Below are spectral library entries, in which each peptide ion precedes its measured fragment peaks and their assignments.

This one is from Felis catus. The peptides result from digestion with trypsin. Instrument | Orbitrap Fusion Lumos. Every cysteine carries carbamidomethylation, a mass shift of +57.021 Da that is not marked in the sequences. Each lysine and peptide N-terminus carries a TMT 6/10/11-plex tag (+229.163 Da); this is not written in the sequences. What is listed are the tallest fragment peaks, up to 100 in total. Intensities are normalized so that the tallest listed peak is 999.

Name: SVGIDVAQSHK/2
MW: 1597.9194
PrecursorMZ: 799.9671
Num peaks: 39
102.214 116
112.550 134
143.300 160
143.510 178
148.188 229
148.196 221
148.204 300
148.212 312
148.221 557
148.229 802
148.248 833
148.256 553
148.264 189
148.273 185
148.282 183
148.290 167
160.353 169
178.238 238
199.024 210
217.484 199
230.170 999 tag ion
272.177 192
297.154 193
317.201 262 b1
319.646 228
369.468 218
376.275 478 y1
473.291 211 b3
494.385 288
600.367 301 y3
701.403 747 b5
871.503 298 b7
898.528 310 y6
999.561 380 b8
1183.666 248 y9
1241.670 291
1282.722 264 y10
1441.800 395
1525.958 236
Match confidence: 0.99

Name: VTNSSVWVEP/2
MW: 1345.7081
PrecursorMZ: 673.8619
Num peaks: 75
102.055 190 E immonium
106.109 52
108.694 49
109.144 51
110.071 221
110.157 45
116.070 190 y1
120.080 144
121.873 60
124.294 54
125.088 54
136.075 308
153.102 86
159.091 655 W immonium
160.458 70
175.295 67
185.091 110
217.616 64
227.102 333 y2-H2O
229.100 134
230.170 518 tag ion
230.844 84
231.096 142
248.181 104
252.510 88
259.180 195
266.707 86
273.768 77
275.139 88
301.243 150 a1
327.166 85
329.237 227 b1
342.053 82
342.486 75
343.605 81
350.695 95
371.156 123
376.275 575
429.718 82
442.322 230
473.326 140
489.360 133
502.274 191
505.318 116
514.019 85
525.274 102
555.407 129
593.291 91
611.304 165
624.427 99
631.358 104 b4
642.439 187
643.376 115
643.438 194
664.897 87
685.423 124
700.381 229 b5-H2O
713.473 180
718.391 433 b5
747.375 155
755.239 97
774.368 310
775.371 377
799.449 193 b6-H2O
817.459 999 b6
874.442 194
884.137 88
890.855 109
912.500 117
957.469 134
1003.537 399 b7
1102.606 107 b8
1104.524 202
1195.722 92
1285.390 101
Match confidence: 0.99

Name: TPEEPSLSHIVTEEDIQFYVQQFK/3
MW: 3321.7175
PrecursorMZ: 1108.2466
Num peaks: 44
102.071 99
103.748 91
109.518 110
109.931 109
110.020 129
110.071 999 H immonium
110.120 105
122.830 132
134.994 139
138.054 206
138.427 135
181.350 168
182.241 170
183.057 154
212.328 163
219.880 200
229.116 162 DI internal
230.169 485 tag ion
275.918 245
305.244 179
311.199 209
331.216 275 b1
376.275 337 y1
523.343 438 y2
590.311 305
595.305 499 b9-H2O^2+
604.311 778 b9^2+
651.397 282 y3
660.852 571 b10^2+
686.353 599 b4
695.776 226
710.386 194 b11^2+
710.888 382
779.459 269 y4
787.883 214
842.913 213
878.525 315 y5
947.465 702 b15^2+
1041.593 363 y6
1052.541 403 b8-H2O
1070.550 704 b8
1155.519 214
1219.166 209
1316.698 269
Match confidence: 0.99

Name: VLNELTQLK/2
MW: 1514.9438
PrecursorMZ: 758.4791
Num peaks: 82
101.071 66 Q immonium
102.055 84 E immonium
102.424 28
109.881 32
110.071 144
120.080 413
120.265 37
136.075 77
136.117 39
146.067 41
175.119 91
178.237 311
183.149 57
185.164 85
220.947 48
230.170 999 tag ion
233.164 98
234.992 49
240.689 45
246.638 51
248.181 85
261.123 57
267.149 98
295.144 135
299.061 102
301.243 259 a1
329.238 337 b1
355.068 54
359.026 89
364.164 65
376.275 590 y1
393.232 50
400.339 67
435.202 54
441.236 79
441.737 84
442.321 112 b2
451.278 94
463.306 332
473.716 53
489.248 66
489.360 211 y2
502.762 62
506.279 65
551.797 128
555.294 133
555.793 217
556.364 98 b3
564.354 352
583.419 57
586.857 113
600.852 159
605.327 131
617.419 85 y3
634.414 55
657.407 101 a4
661.873 77
677.438 405
685.407 251 b4
718.465 168 y4
726.421 131
740.416 63
749.477 142 parent-H2O^2+
749.963 91 parent-NH3^2+
776.506 143
798.490 118 b5
831.547 149 y5
877.552 107
899.541 93 b6
911.423 65
960.598 78 y6
964.584 333
1027.596 89 b7
1063.657 148
1074.633 160 y7
1140.675 92 b8
1187.708 168 y8
1286.790 65
1303.600 70
1340.813 62
1358.824 195
1360.822 203
Match confidence: 0.99